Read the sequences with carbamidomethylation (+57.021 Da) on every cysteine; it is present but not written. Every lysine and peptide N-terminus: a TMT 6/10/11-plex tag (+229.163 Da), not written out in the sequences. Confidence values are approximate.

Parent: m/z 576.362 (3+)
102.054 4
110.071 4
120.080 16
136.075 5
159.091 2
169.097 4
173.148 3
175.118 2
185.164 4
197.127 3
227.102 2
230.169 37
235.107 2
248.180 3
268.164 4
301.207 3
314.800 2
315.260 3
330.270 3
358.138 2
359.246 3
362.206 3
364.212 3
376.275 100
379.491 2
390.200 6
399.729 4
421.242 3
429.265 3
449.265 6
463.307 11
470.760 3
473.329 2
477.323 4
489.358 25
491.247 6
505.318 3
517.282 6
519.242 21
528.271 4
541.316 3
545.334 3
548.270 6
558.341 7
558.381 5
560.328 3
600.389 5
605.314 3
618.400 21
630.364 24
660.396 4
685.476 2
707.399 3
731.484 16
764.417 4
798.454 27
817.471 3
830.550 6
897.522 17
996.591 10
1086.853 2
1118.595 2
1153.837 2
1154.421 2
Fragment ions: y1 = 376.275; y2 = 489.358; y3 = 618.400; y4 = 731.484; y5 = 830.550; b1 = 301.207; b3 = 517.282; b4 = 630.364; b6 = 798.454; b7 = 897.522; b8 = 996.591; y1-NH3 = 359.246; y3-H2O = 600.389; internal-PA = 169.097; internal-PAV = 268.164; imm E = 102.054; intact tag = 230.169
Peptide call: AESIPAVVIEIK
Match confidence: very high
Molecular formula: C74[13C]8H141N15[15N]2O22; Calculated monoisotopic mass: 1726.0646 Da; Cleavages seen: 9 of 11

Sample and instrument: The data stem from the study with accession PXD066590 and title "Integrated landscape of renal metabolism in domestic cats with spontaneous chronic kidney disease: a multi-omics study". Sample species: Felis catus. Proteins were digested with trypsin. These spectra were measured on Orbitrap Fusion Lumos.